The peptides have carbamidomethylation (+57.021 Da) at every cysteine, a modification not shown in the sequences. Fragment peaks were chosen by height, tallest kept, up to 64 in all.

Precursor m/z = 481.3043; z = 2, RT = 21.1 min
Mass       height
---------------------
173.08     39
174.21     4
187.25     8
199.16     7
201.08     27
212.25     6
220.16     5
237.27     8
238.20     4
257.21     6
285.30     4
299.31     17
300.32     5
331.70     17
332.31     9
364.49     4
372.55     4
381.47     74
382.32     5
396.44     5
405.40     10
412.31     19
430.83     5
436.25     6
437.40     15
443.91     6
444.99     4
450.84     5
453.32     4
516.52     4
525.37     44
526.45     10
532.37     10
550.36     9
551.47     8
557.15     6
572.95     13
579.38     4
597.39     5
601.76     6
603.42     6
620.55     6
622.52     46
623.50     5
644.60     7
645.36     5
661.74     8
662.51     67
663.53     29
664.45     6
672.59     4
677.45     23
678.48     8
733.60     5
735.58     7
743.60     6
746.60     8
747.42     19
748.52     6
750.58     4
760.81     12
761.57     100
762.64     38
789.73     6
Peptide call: TVVHLLSGK(+8)
Est. probability: 0.99
Molecular formula: C37[13C]6H76N10[15N]2O12
Precursor mass error: +9.6 ppm
Backbone bonds with an ion: 6 of 8
Source protein: Treacle protein (Tcof1, O08784)
Position in protein: 145-153
Organism: Mus musculus
Neutral mass: 960.594 Da
Residues whose order the peaks leave open: T1-V2, G8-K9
Explained peaks: 173.08 a2 | 201.08 b2 | 212.25 y2 | 299.31 y3 | 300.32 b3 | 331.70 y6++ | 381.47 y7++ | 412.31 y4 | 437.40 b4 | 525.37 y5 | 526.45 y5 M+1 | 532.37 b5-H2O | 550.36 b5 | 662.51 y6 | 663.53 b6 | 664.45 b6 M+1 | 743.60 y7-H2O | 750.58 b7 | 761.57 y7 | 762.64 y7 M+1

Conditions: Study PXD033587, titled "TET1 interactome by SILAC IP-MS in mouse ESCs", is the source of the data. The sample originates from Mus musculus. The sample: material: embryonic stem cells; silac mix: empty vector IP (light) vs Tet1 FLAG IP (heavy). The proteins were cleaved with trypsin. MS2 spectra: CID, acquired on LTQ Orbitrap Velos. Low-resolution MS/MS; allow 0.5 m/z on fragment masses.